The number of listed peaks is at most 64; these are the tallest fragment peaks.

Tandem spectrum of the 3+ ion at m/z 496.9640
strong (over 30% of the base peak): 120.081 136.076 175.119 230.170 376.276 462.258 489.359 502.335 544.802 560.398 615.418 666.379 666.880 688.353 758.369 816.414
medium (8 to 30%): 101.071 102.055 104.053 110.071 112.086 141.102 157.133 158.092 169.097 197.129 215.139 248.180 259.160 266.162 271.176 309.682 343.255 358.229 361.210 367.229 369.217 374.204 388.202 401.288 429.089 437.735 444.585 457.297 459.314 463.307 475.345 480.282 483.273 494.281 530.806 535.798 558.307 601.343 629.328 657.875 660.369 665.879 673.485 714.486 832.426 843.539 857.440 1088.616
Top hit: [TMT6plex]-MREEVITLIR
Confidence: very strong, 99%
Modified residues: a TMT 6/10/11-plex tag on the N-terminus
Formula: C62[13C]4H118N17[15N]O18S
Precursor mass error: +0.3 ppm
Cleavages seen: 9 of 9
From protein: IQ motif containing GTPase activating protein 1 (Iqgap1, A0A8I6AJK7)
Protein's organism: Rattus norvegicus
Neutral mass: 1487.870 Da
Annotated peaks: 102.055 = immonium E; 104.053 = immonium M; 112.086 = immonium R-NH3; 158.092 = y(1)-NH3; 175.119 = y(1); 230.170 = tag ion; 259.160 = b(2) 2+; 271.176 = y(2)-NH3; 361.210 = b(1); 388.202 = b(4) 2+; 401.288 = y(3); 437.735 = b(5) 2+; 494.281 = b(6) 2+; 502.335 = y(4); 535.798 = b(7)-H2O 2+; 544.802 = b(7) 2+; 601.343 = b(8) 2+; 615.418 = y(5); 629.328 = b(3)-NH3; 714.486 = y(6); 758.369 = b(4)-NH3; 843.539 = y(7); 857.440 = b(5)-NH3

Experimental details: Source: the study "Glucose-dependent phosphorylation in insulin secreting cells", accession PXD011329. Species sampled: Rattus norvegicus. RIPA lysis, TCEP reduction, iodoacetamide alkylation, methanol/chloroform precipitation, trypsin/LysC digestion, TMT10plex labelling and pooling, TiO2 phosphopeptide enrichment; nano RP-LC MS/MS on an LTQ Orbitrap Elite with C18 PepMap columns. The sample: strain: INS-1E; material: cell lysate; medium: Krebs-Ringer bicarbonate HEPES buffer; multiplexed conditions: high glucose 16.7 mM and low glucose 2.5 mM at 5, 30 and 60 min. Enzymatic digestion was performed using trypsin. The instrument in this experiment was LTQ Orbitrap Elite.